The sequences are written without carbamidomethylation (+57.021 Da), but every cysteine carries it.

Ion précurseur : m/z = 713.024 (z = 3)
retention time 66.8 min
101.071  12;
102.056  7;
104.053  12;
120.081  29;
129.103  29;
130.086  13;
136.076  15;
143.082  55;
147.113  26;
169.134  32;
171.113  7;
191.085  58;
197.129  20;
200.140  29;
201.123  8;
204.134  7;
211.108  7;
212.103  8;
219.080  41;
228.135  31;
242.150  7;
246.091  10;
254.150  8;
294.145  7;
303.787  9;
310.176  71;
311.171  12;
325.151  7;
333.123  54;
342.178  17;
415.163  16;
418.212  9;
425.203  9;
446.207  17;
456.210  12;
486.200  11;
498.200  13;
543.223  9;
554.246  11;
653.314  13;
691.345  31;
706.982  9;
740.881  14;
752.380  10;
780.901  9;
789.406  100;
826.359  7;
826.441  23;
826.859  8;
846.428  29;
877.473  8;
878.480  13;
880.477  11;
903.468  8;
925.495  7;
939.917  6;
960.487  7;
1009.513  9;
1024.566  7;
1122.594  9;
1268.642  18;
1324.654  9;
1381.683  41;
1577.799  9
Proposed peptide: SMNLNPVGSDLEKVVEDYK
Confidence in the match: almost certain, 99%
Modifications: none; Formula: C92H149N23O33S; Calculated monoisotopic mass: 2136.0409 Da; Cleavages seen: 16 of 18; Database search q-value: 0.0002; From protein: Myosin-2 essential light chain-like (LOC116306524, A0A6P8J4P7); Residues: 38-56; Observed mass: 2136.050 Da; Order not shown by the fragments: S1-M2, S9-D10
Annotation: immonium E = 102.06, immonium M = 104.05, y1-18 = 129.10, y1-17 = 130.09, immonium Y = 136.08, y1 = 147.11, internal-PV-28 = 169.13, a2 = 191.09, internal-PV = 197.13, internal-NL-28 = 200.14, internal-NP = 212.10, b2 = 219.08, internal-NL = 228.14, internal-MN = 246.09, internal-PVG = 254.15, y2 = 310.18, internal-NPV = 311.17, b3 = 333.12, internal-NLN = 342.18, a4 = 418.21, y3 = 425.20, b4 = 446.21, internal-PVGSD = 456.21, b5-17 = 543.22, y4 = 554.25, y5 = 653.31, y12^2+ = 691.35, y13^2+ = 740.88, y6 = 752.38, y14^2+ = 789.41, y15^2+ = 846.43, y7 = 880.48, y8 = 1009.51, y9 = 1122.59, y11 = 1324.65, y12 = 1381.68, y14 = 1577.80

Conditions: The origin of the sample is Actinia fragacea. The sample: extract: SDT buffer protein extract, trypsin digest. Proteolytic enzyme: trypsin. Mass spectrometer: Q Exactive HF. Fragmentation method: HCD.